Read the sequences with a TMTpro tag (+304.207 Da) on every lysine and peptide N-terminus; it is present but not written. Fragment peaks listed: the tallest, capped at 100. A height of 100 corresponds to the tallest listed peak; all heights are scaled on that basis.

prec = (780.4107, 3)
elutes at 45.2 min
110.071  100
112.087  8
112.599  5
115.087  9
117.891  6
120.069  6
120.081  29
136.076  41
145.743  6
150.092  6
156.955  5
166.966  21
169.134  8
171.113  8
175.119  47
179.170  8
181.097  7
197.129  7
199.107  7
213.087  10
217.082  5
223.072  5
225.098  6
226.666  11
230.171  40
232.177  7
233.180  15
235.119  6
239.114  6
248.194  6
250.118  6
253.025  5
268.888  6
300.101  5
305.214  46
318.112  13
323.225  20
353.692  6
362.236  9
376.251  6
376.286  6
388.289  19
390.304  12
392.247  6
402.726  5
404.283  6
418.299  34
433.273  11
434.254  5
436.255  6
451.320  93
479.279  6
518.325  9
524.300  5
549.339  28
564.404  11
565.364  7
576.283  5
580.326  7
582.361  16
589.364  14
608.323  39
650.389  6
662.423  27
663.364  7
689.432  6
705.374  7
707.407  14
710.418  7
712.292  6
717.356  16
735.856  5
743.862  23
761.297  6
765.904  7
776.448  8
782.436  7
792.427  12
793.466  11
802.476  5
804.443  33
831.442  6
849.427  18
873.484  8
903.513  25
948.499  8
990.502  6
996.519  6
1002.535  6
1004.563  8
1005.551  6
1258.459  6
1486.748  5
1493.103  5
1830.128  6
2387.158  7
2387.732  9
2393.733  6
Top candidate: SSEPVVTM(+15.99)SVEYQMK, probability 99%
Mods: oxidation on M8; Theoretical neutral mass: 2338.2046 Da; Mass error: +2.4 ppm; Matched intensity: 28%; Taxon: Homo sapiens; Observed mass: 2338.210 Da
Ion assignments:
- y1, 451.320
- y2, 582.361
- y3, 710.418
- y4, 873.484
- y5, 1002.535
- b1, 392.247
- b2, 479.279
- b3, 608.323
- b4, 705.374
- b5, 804.443
- b6, 903.513
- b7, 1004.563
- a3, 580.326
- a5, 776.448
- imm. Y, 136.076
- whole tag, 305.214

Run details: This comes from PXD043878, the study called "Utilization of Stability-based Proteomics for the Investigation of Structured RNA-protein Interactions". The biological source of the sample is Homo sapiens. Conditions of this sample: strain: LNCaP; material: nuclear lysate. Digestion: trypsin. Instrument: Orbitrap Exploris 480 (fragmentation by HCD).